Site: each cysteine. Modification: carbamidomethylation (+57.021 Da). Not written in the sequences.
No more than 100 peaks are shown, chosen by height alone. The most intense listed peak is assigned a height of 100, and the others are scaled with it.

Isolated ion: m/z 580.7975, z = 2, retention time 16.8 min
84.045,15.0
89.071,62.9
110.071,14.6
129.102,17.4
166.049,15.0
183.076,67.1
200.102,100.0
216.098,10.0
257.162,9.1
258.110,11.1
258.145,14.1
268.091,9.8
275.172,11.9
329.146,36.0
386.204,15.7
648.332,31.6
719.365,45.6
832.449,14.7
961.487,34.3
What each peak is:
275.17	y2 +QK
648.33	y6
719.37	y7 +A
832.45	y8 +L
961.49	y9 +E
200.10	b2 +AQ
329.15	b3 +E
129.10	y1-H2O
257.16	y2-H2O
258.15	y2-NH3
386.20	y3-NH3
183.08	b2-NH3
216.10	int SQ
258.11	int QE
84.05	immonium E-H2O
Match: AQELAASSQQK
Reliability: 99%
Next best: none
Modified residues: none; Theoretical neutral mass: 1159.5833 Da; Intensity explained: 81%; Cleavages seen: 5 of 10; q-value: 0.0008; Source protein: Calcium-binding and coiled-coil domain-containing protein 1 (CALCOCO1, Q9P1Z2); Protein positions: 348-358; Organism: Homo sapiens; Neutral mass: 1159.580 Da; Order taken from the database: A1-Q2, A6-Q9, Q10-K11

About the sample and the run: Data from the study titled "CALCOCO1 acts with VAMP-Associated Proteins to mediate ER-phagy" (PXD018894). Source organism: Homo sapiens. The sample: strain: Flp-In T-REx HEK293; material: cell lysate; genotype: stable expression of EGFP-CALCOCO1; treatment: bait: EGFP-CALCOCO1; extract: GFP immunoprecipitate. The sample was digested using trypsin. MS/MS on Q Exactive, fragmentation by HCD.